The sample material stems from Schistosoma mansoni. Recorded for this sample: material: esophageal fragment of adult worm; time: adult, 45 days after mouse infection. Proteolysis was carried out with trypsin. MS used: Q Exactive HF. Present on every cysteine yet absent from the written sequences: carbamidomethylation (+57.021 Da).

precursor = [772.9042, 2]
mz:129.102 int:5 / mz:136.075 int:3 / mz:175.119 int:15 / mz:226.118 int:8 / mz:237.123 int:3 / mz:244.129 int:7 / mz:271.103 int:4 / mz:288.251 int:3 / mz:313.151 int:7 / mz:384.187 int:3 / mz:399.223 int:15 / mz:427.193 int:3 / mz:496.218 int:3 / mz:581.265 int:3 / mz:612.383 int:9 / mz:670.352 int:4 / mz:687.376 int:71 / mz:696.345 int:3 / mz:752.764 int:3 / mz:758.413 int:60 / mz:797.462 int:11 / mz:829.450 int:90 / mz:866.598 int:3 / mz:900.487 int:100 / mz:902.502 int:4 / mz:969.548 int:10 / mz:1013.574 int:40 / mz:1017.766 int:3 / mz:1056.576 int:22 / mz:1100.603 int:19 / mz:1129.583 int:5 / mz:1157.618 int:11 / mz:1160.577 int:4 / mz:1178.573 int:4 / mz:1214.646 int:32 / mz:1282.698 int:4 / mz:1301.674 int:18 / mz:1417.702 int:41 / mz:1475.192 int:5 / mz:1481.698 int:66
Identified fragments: 175.119 y1 +R, 687.376 y7, 758.413 y8 +A, 829.450 y9 +A, 900.487 y10 +A, 1013.574 y11 +L, 1100.603 y12 +S, 1157.618 y13 +G, 1214.646 y14 +G, 1301.674 y15 +S, 244.129 b3 +SGV, 670.352 y7-NH3, 226.118 b3-H2O, 313.151 b4-H2O, 427.193 b6-H2O
Call: SGVSGGSLAAAPSTAGVR
Assignment confidence: firm, 99%
Alternative assignments: none close
Elemental formula: C63H109N21O24
Cleavages seen: 10 of 17
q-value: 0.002
Protein: Putative histone h1/h5 (G4V6K8)
Protein's organism: Schistosoma mansoni